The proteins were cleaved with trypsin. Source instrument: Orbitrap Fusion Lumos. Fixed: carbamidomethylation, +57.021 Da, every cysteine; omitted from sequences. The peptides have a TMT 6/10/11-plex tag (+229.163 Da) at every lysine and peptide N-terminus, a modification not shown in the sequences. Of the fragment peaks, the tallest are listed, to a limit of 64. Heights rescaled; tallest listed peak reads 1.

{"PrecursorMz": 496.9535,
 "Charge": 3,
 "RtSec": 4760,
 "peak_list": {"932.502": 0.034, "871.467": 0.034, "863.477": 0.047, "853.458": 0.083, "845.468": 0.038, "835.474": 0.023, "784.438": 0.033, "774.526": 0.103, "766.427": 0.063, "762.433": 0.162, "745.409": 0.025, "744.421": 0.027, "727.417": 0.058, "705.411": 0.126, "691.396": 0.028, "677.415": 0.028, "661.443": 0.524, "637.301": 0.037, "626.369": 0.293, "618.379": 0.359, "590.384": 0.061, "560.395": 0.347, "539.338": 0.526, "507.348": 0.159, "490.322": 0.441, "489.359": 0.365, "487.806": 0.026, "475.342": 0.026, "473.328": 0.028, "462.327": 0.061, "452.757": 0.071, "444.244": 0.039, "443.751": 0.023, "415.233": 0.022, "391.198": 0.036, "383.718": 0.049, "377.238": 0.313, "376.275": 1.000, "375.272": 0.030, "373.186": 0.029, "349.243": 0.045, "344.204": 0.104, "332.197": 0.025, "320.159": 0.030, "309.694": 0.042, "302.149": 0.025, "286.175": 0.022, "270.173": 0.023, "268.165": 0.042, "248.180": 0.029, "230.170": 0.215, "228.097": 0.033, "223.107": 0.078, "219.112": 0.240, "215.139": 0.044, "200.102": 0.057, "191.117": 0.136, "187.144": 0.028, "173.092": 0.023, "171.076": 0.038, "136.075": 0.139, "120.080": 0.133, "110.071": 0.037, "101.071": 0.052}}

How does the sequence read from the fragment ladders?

Precursor m/z 496.9535 at 3+ works out to 1487.839 Da neutral mass.

y ions read from the C-terminal end; the starting point is water plus a proton (19.018):
y1 376.275: +357.257 = K(+229.16)
y2 539.338: +163.063 = Y
y3 626.369: +87.031 = S
y4 727.417: +101.048 = T
y5 784.438: +57.021 = G
y6 871.467: +87.029 = S
MH+ minus the last y ion: 617.38 = a gap that this step does not resolve

b ladder, read from the N-terminal end, beginning with a proton (1.007):
b1 377.238: +376.231 = F with the terminal +229.16
b2 490.322: +113.084 = L/I
b3 618.379: +128.057 = Q
b4 705.411: +87.032 = S
b5 762.433: +57.022 = G
b6 863.477: +101.044 = T
MH+ - H2O - last b ion: 607.36 = a gap that this step does not resolve

With a calculated mass of 1487.839 Da, FLQSGTSYK is the matched peptide. Note that the steps do not separate L from I.

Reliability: near certain
Explained peaks: Q immonium 101.07, F immonium 120.08, Y immonium 136.08, cleaved tag 230.17, y2 2+ 270.17, a1 349.24, y1 376.28, b1 377.24, y5-H2O 2+ 383.72, a2 462.33, b2 490.32, y2 539.34, a3 590.38, b3 618.38, y3 626.37, a4 677.42, b4 705.41, y4 727.42, b5-H2O 744.42, b5-NH3 745.41, b5 762.43, y5-H2O 766.43, y5 784.44, b6-H2O 845.47, y6-H2O 853.46, b6 863.48, y6 871.47, b7-H2O 932.50